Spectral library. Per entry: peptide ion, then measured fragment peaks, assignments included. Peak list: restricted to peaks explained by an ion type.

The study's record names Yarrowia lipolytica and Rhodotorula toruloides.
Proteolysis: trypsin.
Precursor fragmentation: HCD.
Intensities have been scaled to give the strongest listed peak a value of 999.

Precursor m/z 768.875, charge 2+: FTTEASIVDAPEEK
120.080 278 imm(F)
129.101 135 y1-H2O
147.112 103 y1
185.091 72 internal TT-H2O
203.102 95 internal TT
221.127 306 a2
249.123 138 b2
276.154 121 y2
302.132 123 internal TEA
332.159 313 b3-H2O
356.146 75 internal PEE
403.184 77 internal TTEA
461.204 76 b4-H2O
484.237 114 y4-H2O
502.251 812 y4
573.286 677 y5
619.273 91 b6-H2O
635.811 115 y12-H2O^2
688.313 431 y6
759.861 89 prec-H2O^2
787.383 862 y7
900.463 397 y8
987.497 999 y9
1058.533 689 y10
1187.575 310 y11
1288.627 404 y12
Posterior probability: 99%

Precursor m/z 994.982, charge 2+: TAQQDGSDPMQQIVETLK
130.085 26 y1-NH3
145.096 65 a2
147.112 83 y1
173.091 85 b2
200.103 37 internal AQ
257.123 123 internal QQ
260.197 99 y2
301.149 126 b3
357.158 39 internal PMQ
361.244 175 y3
372.151 60 internal QQD
429.209 69 b4
472.277 66 y4-H2O
490.286 248 y4
544.237 97 b5
589.356 281 y5
593.834 58 y10^2
702.443 150 y6
785.302 54 b8-H2O
786.287 43 b8-NH3
803.315 159 b8
830.499 173 y7
835.908 45 y15-H2O^2
844.907 98 y15^2
899.936 221 y16-H2O^2
908.939 119 y16^2
958.551 87 y8
985.988 94 prec-H2O^2
986.473 62 prec-NH3^2
1089.595 46 y9
1186.650 999 y10
1301.677 369 y11
1388.712 159 y12
1445.732 366 y13
1560.761 430 y14
1671.787 93 y15-NH3
1688.829 77 y15
Posterior probability: 99%

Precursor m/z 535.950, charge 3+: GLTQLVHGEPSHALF
110.070 155 imm(H)
120.079 260 imm(F)
143.116 922 a2
157.133 36 internal AL-CO
166.084 85 y1
171.111 201 b2
185.126 39 internal AL
212.102 38 internal TQ-H2O
230.111 153 internal TQ
272.159 54 b3
279.168 116 y2
343.196 95 internal LTQ
393.185 43 internal PSHA
429.212 35 y8^2
442.265 39 internal TQLV
459.243 56 b9-H2O^2
479.247 114 y13^3
497.740 150 y9^2
506.269 67 internal PSHAL
529.946 624 prec-H2O^3
547.274 111 y10^2
603.814 259 y11^2
619.815 140 b12-H2O^2
655.334 167 b13-H2O^2
658.839 58 y12-H2O^2
659.330 157 y12-NH3^2
664.344 45 b13^2
667.844 175 y12^2
671.349 185 y6
709.363 61 y13-H2O^2
718.368 999 y13^2
857.414 181 y8
994.472 196 y9
1093.533 57 y10
1206.629 38 y11
Posterior probability: 98%

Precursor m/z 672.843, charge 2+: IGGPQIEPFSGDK
120.080 52 imm(F)
127.086 94 internal GP-CO
129.102 68 y1-H2O
147.113 57 y1
155.081 49 internal GP
171.112 41 b2
226.118 286 internal PQ
228.134 51 b3
243.133 43 internal IE
283.137 95 internal GPQ
319.162 75 y3
339.204 59 internal PQI
340.162 94 internal GGPQ
396.225 78 internal GPQI
406.192 209 y4
425.251 64 a5
436.219 199 b5-NH3
453.246 203 b5
538.335 110 a6
550.766 212 y10-NH3^2
559.280 816 y10^2
566.330 79 b6
587.790 481 y11^2
616.302 131 y12^2
650.315 999 y6
663.844 70 prec-H2O^2
695.370 81 b7
761.345 331 y7-H2O
779.356 871 y7
892.440 756 y8
1003.469 125 y9-NH3
1020.493 162 y9
1117.546 92 y10
1174.572 87 y11
1231.594 348 y12
Posterior probability: 99%

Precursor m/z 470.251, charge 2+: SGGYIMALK
117.065 343 a2
129.101 97 y1-H2O
130.086 112 y1-NH3
136.075 548 imm(Y)
145.060 616 b2
147.112 241 y1
184.071 55 b3-H2O
193.096 214 internal GY-CO
202.082 256 b3
221.091 73 internal GY
245.133 33 internal IM
249.159 44 internal YI-CO
260.196 215 y2
277.155 39 internal YI
278.112 79 internal GGY
316.168 155 internal IMA
331.234 287 y3
334.177 70 internal GYI
337.150 395 a4
365.144 137 b4
369.714 72 y6^2
398.223 45 y7^2
450.231 40 a5
461.247 103 prec-H2O^2
462.274 639 y4
478.230 45 b5
575.358 930 y5
680.305 37 b7
738.420 398 y6
795.442 999 y7
852.462 553 y8
Posterior probability: 99%